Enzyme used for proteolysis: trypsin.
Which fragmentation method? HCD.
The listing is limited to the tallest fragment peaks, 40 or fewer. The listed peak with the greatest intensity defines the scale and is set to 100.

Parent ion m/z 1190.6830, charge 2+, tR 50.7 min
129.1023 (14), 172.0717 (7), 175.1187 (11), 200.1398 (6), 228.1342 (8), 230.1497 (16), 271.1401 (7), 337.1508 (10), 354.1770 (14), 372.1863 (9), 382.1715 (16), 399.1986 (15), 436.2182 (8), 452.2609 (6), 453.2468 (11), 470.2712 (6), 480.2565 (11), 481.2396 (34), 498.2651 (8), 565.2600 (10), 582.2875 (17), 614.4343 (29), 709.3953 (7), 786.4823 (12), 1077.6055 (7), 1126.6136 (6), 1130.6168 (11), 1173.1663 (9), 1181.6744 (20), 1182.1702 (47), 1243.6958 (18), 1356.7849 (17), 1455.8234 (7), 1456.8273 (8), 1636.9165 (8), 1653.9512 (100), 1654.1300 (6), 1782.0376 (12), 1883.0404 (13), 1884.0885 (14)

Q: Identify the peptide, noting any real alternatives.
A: {"QVGNVTKPTVIISQEGDKVVIR": "firm"}

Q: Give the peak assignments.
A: 175.1187: y1, 614.4343: y5, 786.4823: y7, 1130.6168: y10, 1243.6958: y11, 1356.7849: y12, 1653.9512: y15, 1782.0376: y16, 228.1342: b2, 399.1986: b4, 498.2651: b5, 1636.9165: y15-NH3, 382.1715: b4-NH3, 480.2565: b5-H2O, 481.2396: b5-NH3, 582.2875: b6-NH3, 709.3953: b7-H2O, 200.1398: a2, 470.2712: a5, 1181.6744: precursor-H2O++, 1182.1702: precursor-NH3++, 172.0717: internal GN, 230.1497: internal TK, 271.1401: internal VGN, 372.1863: internal GNVT

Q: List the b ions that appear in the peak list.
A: b2, b4 and b5.

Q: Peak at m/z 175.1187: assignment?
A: At m/z 175.1187 the ion is y1, which denotes the last residue (R), charge 1+.

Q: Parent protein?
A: Fatty acid-binding protein, brain (FABP7, O15540), residues 32 to 53.

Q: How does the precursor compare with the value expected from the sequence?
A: Calc. m/z 1190.6816, error +1.2 ppm.